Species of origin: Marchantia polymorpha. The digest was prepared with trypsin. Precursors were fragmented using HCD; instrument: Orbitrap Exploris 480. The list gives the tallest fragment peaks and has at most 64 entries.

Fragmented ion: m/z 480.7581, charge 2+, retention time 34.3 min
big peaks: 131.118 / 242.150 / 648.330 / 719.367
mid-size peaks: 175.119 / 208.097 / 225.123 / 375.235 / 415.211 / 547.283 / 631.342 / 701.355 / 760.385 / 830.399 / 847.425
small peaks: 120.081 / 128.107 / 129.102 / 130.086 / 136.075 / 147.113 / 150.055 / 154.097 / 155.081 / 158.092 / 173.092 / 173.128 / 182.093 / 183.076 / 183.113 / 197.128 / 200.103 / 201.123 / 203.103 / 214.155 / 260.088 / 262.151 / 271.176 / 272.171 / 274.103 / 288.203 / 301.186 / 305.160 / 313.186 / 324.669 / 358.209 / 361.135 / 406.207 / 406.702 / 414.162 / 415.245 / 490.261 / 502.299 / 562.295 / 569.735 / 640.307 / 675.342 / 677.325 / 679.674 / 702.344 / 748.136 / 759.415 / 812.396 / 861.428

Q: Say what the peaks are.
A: y1 +R at 175.12, y2 +L at 288.20, y3 +S at 375.24, y4 +D at 490.26, y5 +G at 547.28, y6 +T at 648.33, y6++ at 324.67, y7 +A at 719.37, y8 +Q at 847.43, b2 +LQ at 242.15, b3 +A at 313.19, y1-NH3 at 158.09, y2-NH3 at 271.18, y3-NH3 at 358.21, y7-H2O at 701.36, y7-NH3 at 702.34, y8-NH3 at 830.40, y8-H2O++ at 415.21, b2-NH3 at 225.12, a2 at 214.16, int. AT-H2O at 155.08, int. AT at 173.09, int. SL-CO at 173.13, int. SL-H2O at 183.11, int. QA at 200.10, int. SL at 201.12, int. GDS at 260.09, int. TGD at 274.10, int. TGDS at 361.14

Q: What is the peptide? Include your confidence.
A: LQATGDSLR
Posterior probability: 0.99